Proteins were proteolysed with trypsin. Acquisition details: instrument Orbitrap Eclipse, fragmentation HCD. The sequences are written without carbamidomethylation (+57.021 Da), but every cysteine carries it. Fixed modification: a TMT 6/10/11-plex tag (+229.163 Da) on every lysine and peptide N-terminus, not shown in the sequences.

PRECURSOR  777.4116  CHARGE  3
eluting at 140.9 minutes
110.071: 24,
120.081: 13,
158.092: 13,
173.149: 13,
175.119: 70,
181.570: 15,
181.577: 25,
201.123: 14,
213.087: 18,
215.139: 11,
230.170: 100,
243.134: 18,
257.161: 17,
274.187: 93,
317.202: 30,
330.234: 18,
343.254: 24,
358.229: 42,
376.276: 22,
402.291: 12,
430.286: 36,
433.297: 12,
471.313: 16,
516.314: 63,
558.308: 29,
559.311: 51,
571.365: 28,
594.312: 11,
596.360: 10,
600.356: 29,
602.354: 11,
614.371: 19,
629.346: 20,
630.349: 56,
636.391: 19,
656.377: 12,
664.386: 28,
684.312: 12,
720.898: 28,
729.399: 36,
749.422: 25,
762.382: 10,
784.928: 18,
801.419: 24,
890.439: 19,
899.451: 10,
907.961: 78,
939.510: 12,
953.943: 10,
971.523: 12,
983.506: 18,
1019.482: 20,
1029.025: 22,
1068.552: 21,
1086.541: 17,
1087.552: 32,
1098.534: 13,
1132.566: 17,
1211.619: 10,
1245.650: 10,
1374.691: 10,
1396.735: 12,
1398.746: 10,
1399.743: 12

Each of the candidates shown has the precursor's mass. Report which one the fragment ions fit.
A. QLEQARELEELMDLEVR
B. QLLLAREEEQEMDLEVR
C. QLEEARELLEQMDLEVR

Answer: C (QLEEARELLEQMDLEVR).

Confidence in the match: 0.99
Ion assignments:
175.12,y1
274.19,y2
516.31,y4
762.38,y6
890.44,y7
1019.48,y8
1132.57,y9
1245.65,y10
1374.69,y11
801.42,y13^2+
358.23,b1
471.31,b2
600.36,b3
729.40,b4
656.38,b9^2+
720.90,b10^2+
784.93,b11^2+
907.96,b13^2+
1029.03,b15^2+
158.09,y1-NH3
257.16,y2-NH3
939.51,b6-NH3
1068.55,b7-NH3
899.45,b13-NH3^2+
330.23,a1
215.14,internal LE-CO
243.13,internal LE
230.17,whole tag